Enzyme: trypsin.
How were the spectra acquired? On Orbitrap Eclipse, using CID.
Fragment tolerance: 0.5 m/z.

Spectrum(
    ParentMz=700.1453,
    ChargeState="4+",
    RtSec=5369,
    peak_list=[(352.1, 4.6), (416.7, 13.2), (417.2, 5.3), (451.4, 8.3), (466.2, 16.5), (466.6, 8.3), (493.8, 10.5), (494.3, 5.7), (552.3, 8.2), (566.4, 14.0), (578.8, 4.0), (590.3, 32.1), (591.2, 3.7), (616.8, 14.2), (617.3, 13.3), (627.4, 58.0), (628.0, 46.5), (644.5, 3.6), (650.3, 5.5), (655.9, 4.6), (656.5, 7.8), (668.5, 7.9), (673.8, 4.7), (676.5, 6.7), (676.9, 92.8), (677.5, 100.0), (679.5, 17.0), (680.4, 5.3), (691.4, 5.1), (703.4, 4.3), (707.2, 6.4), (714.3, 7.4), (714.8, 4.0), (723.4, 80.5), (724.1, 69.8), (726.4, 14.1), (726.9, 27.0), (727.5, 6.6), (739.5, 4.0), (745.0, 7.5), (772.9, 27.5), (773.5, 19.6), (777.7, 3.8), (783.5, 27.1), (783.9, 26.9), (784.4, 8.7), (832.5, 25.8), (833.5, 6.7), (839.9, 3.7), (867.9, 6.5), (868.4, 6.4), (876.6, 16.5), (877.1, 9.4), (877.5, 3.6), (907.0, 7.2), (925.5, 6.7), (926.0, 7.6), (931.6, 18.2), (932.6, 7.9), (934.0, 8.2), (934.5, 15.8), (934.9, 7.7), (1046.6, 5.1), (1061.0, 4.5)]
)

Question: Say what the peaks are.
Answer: 451.4: y1+ +K[+304.2071], 566.4: y2+ +D, 679.5: y3+ +L, 493.8: y6++ +HAV, 627.4: y9++ +PAV, 676.9: y10++ +V, 726.9: y11++ +V, 783.5: y12++ +N, 876.6: y14++ +GE, 934.5: y15++ +D, 590.3: b3+ +[+304.2071]-DAV, 703.4: b4+ +I, 832.5: b5+ +E, 931.6: b6+ +V, 1046.6: b7+ +D, 552.3: b8++ +G, 723.4: b11++ +ENV, 772.9: b12++ +V, 591.2: b3+ 13C, 680.4: y3+ 13C, 833.5: b5+ 13C, 932.6: b6+ 13C

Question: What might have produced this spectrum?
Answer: {"[+304.2071]-DAVIEVDGENVVPAVHAVLDK[+304.2071]": "confident"}

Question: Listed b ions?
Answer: b3, b4, b5, b6, b7, b8, b11 and b12.